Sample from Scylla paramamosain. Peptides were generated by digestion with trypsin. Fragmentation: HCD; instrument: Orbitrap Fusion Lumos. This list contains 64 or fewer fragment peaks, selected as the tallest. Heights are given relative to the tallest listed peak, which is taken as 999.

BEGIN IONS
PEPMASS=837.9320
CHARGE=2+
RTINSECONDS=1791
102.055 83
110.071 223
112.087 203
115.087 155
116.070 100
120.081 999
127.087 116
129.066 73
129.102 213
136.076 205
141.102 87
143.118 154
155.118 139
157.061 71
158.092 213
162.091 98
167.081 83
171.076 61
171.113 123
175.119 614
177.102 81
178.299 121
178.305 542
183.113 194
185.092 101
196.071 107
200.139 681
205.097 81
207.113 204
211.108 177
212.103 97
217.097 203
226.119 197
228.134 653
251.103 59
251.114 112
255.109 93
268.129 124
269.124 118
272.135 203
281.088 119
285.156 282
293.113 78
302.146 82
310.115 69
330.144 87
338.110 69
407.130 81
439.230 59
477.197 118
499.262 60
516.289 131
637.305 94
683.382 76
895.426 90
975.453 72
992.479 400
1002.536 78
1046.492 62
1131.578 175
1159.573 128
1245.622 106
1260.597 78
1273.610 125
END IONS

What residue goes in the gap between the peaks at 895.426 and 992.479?
Gap: 97.053 | Match: proline (P) | Residue mass: 97.053

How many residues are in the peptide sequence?
Residue count: 14.

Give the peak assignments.
175.119,y1 +R
516.289,y4 +NLN
895.426,y7 +SYE
992.479,y8 +P
228.134,b2 +NL
285.156,b3 +G
683.382,b6 +IER
1159.573,b10
1273.610,b11 +N
158.092,y1-NH3
272.135,y2-NH3
499.262,y4-NH3
975.453,y8-NH3
1260.597,y10-NH3
211.108,b2-NH3
268.129,b3-NH3
200.139,a2
1131.578,a10
1245.622,a11
143.118,int. LG-CO
167.081,int. PS-H2O
171.113,int. LG
185.092,int. PS
251.103,int. SY
293.113,int. YE
477.197,int. PSYE
102.055,imm. E
112.087,imm. R-NH3
136.076,imm. Y

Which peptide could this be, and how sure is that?
NLGIERPSYENLNR
Match confidence: 99%

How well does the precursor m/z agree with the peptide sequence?
The calculated m/z is 837.9315, so the error is +0.5 ppm.

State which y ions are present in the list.
y1, y4, y7 and y8.

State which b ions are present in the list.
b2, b3, b6, b10 and b11.

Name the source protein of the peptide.
Tubulin alpha chain (O3P69_007253, A0AAW0V2A5), residues 199 to 212.